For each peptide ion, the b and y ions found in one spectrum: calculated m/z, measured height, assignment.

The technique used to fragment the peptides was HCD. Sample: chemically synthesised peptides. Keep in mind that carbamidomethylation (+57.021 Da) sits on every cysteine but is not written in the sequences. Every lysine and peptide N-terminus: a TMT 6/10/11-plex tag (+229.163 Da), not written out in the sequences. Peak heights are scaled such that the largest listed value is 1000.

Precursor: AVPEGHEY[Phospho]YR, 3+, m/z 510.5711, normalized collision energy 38
    175.1190 <120> "y1"
    301.2073 <280> "b1"
    338.1823 <60> "y2"
    400.2757 <1000> "b2"
    410.7294 <110> "b6++"
    424.1604 <350> "y5++"
    452.6711 <190> "y6++"
    475.2507 <80> "b7++"
    497.3285 <20> "b3"
    565.7188 <130> "y8++"
    581.2119 <280> "y3"
    596.7655 <80> "b8++"
    615.2530 <10> "y9++"
    626.3711 <240> "b4"
    678.2972 <10> "b9++"
    683.3926 <400> "b5"
    710.2545 <570> "y4"
    847.3134 <70> "y5"
    904.3349 <110> "y6"
    1033.3774 <30> "y7"
    1130.4303 <40> "y8"

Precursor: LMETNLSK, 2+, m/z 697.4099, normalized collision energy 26
    343.2543 <890> "b1"
    376.2757 <450> "y1"
    463.3078 <560> "y2"
    474.2948 <510> "b2"
    576.3918 <220> "y3"
    603.3373 <750> "b3"
    690.4348 <330> "y4"
    704.3850 <260> "b4"
    791.4824 <710> "y5"
    818.4280 <300> "b5"
    920.5250 <580> "y6"
    931.5120 <390> "b6"
    1018.5441 <260> "b7"
    1051.5656 <1000> "y7"

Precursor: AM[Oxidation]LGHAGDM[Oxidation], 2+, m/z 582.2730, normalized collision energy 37
    166.0532 <559> "y1"
    281.0802 <288> "y2"
    301.2073 <186> "b1"
    338.1017 <169> "y3"
    378.2072 <915> "b5++"
    409.1388 <237> "y4"
    413.7258 <220> "b6++"
    442.2365 <203> "b7++"
    448.2427 <271> "b2"
    499.7500 <390> "b8++"
    546.1977 <85> "y5"
    561.3268 <220> "b3"
    603.2191 <68> "y6"
    618.3483 <1000> "b4"
    716.3032 <17> "y7"
    755.4072 <254> "b5"
    826.4443 <34> "b6"
    998.4927 <17> "b8"

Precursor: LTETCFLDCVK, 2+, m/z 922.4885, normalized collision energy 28
    343.2543 <430> "b1"
    376.2757 <580> "y1"
    444.3019 <150> "b2"
    475.3441 <80> "y2"
    573.3445 <260> "b3"
    635.3748 <1000> "y3"
    674.3922 <120> "b4"
    750.4017 <170> "y4"
    834.4229 <130> "b5"
    863.4858 <120> "y5"
    981.4913 <130> "b6"
    1010.5542 <100> "y6"
    1094.5753 <110> "b7"
    1170.5848 <80> "y7"
    1209.6023 <550> "b8"
    1271.6326 <150> "y8"
    1369.6329 <40> "b9"
    1400.6752 <60> "y9"
    1468.7013 <90> "b10"
    1501.7228 <140> "y10"

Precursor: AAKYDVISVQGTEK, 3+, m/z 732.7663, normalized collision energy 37
    301.2073 <40> "b1"
    365.2548 <20> "b3++"
    372.2444 <30> "b2"
    376.2757 <180> "y1"
    446.7865 <20> "b4++"
    504.2999 <1000> "b5++"
    505.3183 <160> "y2"
    553.8342 <320> "b6++"
    606.3660 <90> "y3"
    610.3762 <270> "b7++"
    653.8922 <290> "b8++"
    663.3875 <340> "y4"
    703.4264 <70> "b9++"
    729.5023 <20> "b3"
    767.4557 <90> "b10++"
    791.4460 <200> "y5"
    795.9664 <30> "b11++"
    846.4902 <10> "b12++"
    890.5145 <90> "y6"
    892.5657 <10> "b4"
    911.0115 <20> "b13++"
    948.5458 <30> "y13++"
    977.5465 <210> "y7"
    1007.5926 <100> "b5"
    1090.6306 <60> "y8"
    1106.6610 <60> "b6"
    1189.6990 <90> "y9"
    1219.7451 <50> "b7"
    1304.7260 <20> "y10"
    1306.7771 <40> "b8"
    1405.8456 <10> "b9"
    1467.7892 <10> "y11"

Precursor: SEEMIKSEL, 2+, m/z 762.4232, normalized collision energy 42
    317.2022 <250> "b1"
    446.2448 <390> "b2"
    575.2874 <1000> "b3"
    588.8386 <140> "b6++"
    632.3546 <50> "b7++"
    696.8759 <110> "b8++"
    705.4344 <380> "y4"
    706.3279 <980> "b4"
    818.5185 <90> "y5"
    819.4120 <410> "b5"
    949.5590 <90> "y6"
    1078.6016 <90> "y7"
    1207.6442 <60> "y8"

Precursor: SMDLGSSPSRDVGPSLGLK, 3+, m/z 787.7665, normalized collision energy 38
    317.2022 <340> "b1"
    376.2757 <490> "y1"
    448.2427 <130> "b2"
    489.3598 <130> "y2"
    546.3813 <360> "y3"
    563.2697 <1000> "b3"
    624.3162 <40> "b10++"
    659.4653 <130> "y4"
    676.3537 <190> "b4"
    681.8297 <110> "b11++"
    727.9301 <20> "y12++"
    733.3752 <240> "b5"
    746.4974 <90> "y5"
    759.8746 <20> "b13++"
    771.4460 <20> "y13++"
    820.4072 <210> "b6"
    843.5501 <110> "y6"
    851.9170 <30> "b15++"
    900.0148 <80> "y16++"
    900.5716 <200> "y7"
    907.4393 <180> "b7"
    908.4590 <60> "b16++"
    936.9698 <30> "b17++"
    957.5283 <20> "y17++"
    999.6400 <50> "y8"
    1091.5240 <30> "b9"
    1114.6670 <40> "y9"
    1362.6521 <40> "b11"

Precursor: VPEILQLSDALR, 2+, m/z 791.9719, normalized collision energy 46
    175.1190 <1000> "y1"
    288.2030 <90> "y2"
    329.2386 <750> "b1"
    359.2401 <900> "y3"
    426.2914 <40> "b2"
    474.2671 <70> "y4"
    555.3340 <410> "b3"
    561.2991 <100> "y5"
    668.4180 <360> "b4"
    674.3832 <90> "y6"
    781.5021 <150> "b5"
    802.4418 <60> "y7"
    909.5607 <80> "b6"
    915.5258 <90> "y8"
    1028.6099 <100> "y9"
    1157.6525 <40> "y10"
    1224.7037 <20> "b9"
    1254.7052 <240> "y11"

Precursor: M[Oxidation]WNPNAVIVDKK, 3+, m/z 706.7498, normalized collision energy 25
    367.2704 <1000> "y2++"
    376.2757 <90> "y1"
    377.2056 <120> "b1"
    424.7839 <60> "y3++"
    474.3181 <120> "y4++"
    530.8602 <130> "y5++"
    563.2849 <30> "b2"
    580.3943 <70> "y6++"
    615.9129 <40> "y7++"
    672.9344 <10> "y8++"
    677.3278 <160> "b3"
    721.4608 <290> "y9++"
    733.5336 <60> "y2"
    778.4822 <100> "y10++"
    848.5605 <120> "y3"
    871.5219 <190> "y11++"
    888.4235 <20> "b5"
    947.6290 <140> "y4"
    959.4606 <70> "b6"
    1058.5291 <70> "b7"
    1060.7130 <140> "y5"
    1159.7815 <40> "y6"
    1171.6132 <40> "b8"
    1385.7085 <220> "b10"

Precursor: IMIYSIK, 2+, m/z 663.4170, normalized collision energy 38
    343.2543 <940> "b1"
    376.2757 <750> "y1"
    474.2948 <1000> "b2"
    489.3598 <290> "y2"
    576.3918 <480> "y3"
    587.3788 <560> "b3"
    739.4551 <580> "y4"
    750.4421 <290> "b4"
    837.4742 <260> "b5"
    852.5392 <260> "y5"
    950.5582 <70> "b6"
    983.5797 <380> "y6"

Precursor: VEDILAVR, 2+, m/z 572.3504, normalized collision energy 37
    175.1190 <700> "y1"
    274.1874 <50> "y2"
    329.2386 <150> "b1"
    345.2245 <60> "y3"
    458.2812 <130> "b2"
    571.3926 <870> "y5"
    573.3082 <1000> "b3"
    686.3922 <700> "b4"
    799.4763 <430> "b5"
    815.4622 <210> "y7"
    870.5134 <470> "b6"
    969.5818 <150> "b7"

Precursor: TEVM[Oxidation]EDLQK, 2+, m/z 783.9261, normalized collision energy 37
    331.2179 <380> "b1"
    376.2757 <670> "y1"
    460.2605 <1000> "b2"
    504.3343 <360> "y2"
    559.3289 <580> "b3"
    617.4184 <880> "y3"
    706.3643 <60> "b4"
    732.4453 <280> "y4"
    835.4069 <40> "b5"
    861.4879 <220> "y5"
    950.4338 <140> "b6"
    1008.5233 <40> "y6"
    1063.5179 <40> "b7"
    1107.5917 <20> "y7"
    1191.5764 <60> "b8"
    1236.6343 <10> "y8"

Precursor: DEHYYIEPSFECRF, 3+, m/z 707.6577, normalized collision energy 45
    166.0863 <30> "y1"
    306.1530 <560> "b3++"
    322.1874 <30> "y2"
    345.1971 <420> "b1"
    387.6846 <130> "b4++"
    469.2163 <20> "b5++"
    474.2397 <980> "b2"
    482.2180 <140> "y3"
    611.2986 <1000> "b3"
    758.3290 <40> "y5"
    774.3620 <110> "b4"
    845.3610 <70> "y6"
    937.4253 <20> "b5"
    942.4138 <150> "y7"
    1071.4564 <20> "y8"
    1184.5405 <20> "y9"